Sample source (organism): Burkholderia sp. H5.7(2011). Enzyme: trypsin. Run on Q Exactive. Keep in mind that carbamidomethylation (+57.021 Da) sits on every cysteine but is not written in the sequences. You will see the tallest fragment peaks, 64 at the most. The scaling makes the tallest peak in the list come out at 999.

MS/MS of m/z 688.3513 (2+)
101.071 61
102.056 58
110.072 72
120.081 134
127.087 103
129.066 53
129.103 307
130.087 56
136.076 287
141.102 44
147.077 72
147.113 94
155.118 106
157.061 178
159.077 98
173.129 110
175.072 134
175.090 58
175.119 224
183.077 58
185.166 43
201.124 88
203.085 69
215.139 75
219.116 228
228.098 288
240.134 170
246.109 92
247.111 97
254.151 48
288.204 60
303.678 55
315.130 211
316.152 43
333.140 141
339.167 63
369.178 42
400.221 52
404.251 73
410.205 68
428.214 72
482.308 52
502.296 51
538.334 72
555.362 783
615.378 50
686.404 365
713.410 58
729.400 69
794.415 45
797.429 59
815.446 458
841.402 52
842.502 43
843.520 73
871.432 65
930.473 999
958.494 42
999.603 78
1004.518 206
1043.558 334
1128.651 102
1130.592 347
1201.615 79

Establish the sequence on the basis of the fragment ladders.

Precursor record: m/z 688.3513 | charge 2+ | neutral mass 1374.688 Da.

From the C-terminus, the y series, with water plus one proton (19.018) as its origin:
y1 175.119: +156.101 = R
y2 288.204: +113.085 = L/I
y 555.362: +267.158 = a stretch that the mass alone does not identify
y 686.404: +131.042 = M
y 815.446: +129.042 = E
y 930.473: +115.027 = D
y 1043.558: +113.085 = L/I
y 1130.592: +87.034 = S
Gap from the last y ion to MH+: 245.10 = possibly M + N (order not shown)

Series: b; read from: N-terminus; start: a proton (1.007):
b2 175.072: +174.065 = a mass that would fit S + S
b3 246.109: +71.037 = A
b4 333.140: +87.031 = S

Putting the steps together: <174.065>ASLDEM<267.158>LR. This is not a full sequence. Mass does not tell L from I, so L stands for either.

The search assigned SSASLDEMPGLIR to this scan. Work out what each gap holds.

The gap of 174.065 is SS, calculated 174.064.
The gap of 267.158 is PGL, calculated 267.158.
The whole peptide comes to 1374.681 Da, against 1374.688 measured.

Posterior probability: 99%
Explained peaks:
imm(E) 102.056
a2 147.077
b2-18 157.061
SA internal 159.077
SL-28 internal 173.129
b2 175.072
y1 175.119
SL internal 201.124
b3-18 228.098
b3 246.109
y2 288.204
b4-18 315.130
SLD internal 316.152
b4 333.140
b5-18 428.214
y5-17 538.334
y5 555.362
y6 686.404
y7-18 797.429
y7 815.446
y8 930.473
y9 1043.558
y10 1130.592